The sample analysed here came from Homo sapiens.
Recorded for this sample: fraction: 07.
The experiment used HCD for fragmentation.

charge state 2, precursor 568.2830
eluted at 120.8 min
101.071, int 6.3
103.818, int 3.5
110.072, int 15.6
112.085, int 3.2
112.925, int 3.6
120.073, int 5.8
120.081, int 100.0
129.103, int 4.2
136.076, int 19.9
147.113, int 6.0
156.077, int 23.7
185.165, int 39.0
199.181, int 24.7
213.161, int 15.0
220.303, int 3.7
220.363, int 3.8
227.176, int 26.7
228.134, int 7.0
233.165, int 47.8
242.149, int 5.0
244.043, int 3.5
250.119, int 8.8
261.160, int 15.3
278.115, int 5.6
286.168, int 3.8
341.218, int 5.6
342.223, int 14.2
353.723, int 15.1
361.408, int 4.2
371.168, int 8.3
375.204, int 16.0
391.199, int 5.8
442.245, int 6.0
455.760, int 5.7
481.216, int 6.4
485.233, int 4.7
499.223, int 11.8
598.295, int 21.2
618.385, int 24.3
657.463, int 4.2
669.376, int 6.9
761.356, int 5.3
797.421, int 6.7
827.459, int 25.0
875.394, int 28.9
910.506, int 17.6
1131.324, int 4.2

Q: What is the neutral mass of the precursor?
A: The m/z less the proton mass (1.00728), all multiplied by 2, is 1134.551 Da.

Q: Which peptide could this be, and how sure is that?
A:
#1 FLNYVQSQH - 0.99

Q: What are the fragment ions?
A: 120.081 = Imm-F, 233.165 = a2, 875.394 = y7, 156.077 = y1, 598.295 = y5, 136.076 = Imm-Y, 375.204 = b3, 110.072 = Imm-H, 261.160 = b2, 499.223 = y4, 250.119 = y4(2+), 371.168 = y3, 228.134 = internal LN, 481.216 = y4-H2O, 101.071 = Imm-Q, 391.199 = internal LNY, 278.115 = internal NY, 761.356 = y6

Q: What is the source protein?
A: 2-methoxy-6-polyprenyl-1,4-benzoquinol methylase, mitochondrial (COQ5, Q5HYK3), residues 124 to 132.

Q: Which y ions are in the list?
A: y1, y3, y4, y5, y6 and y7.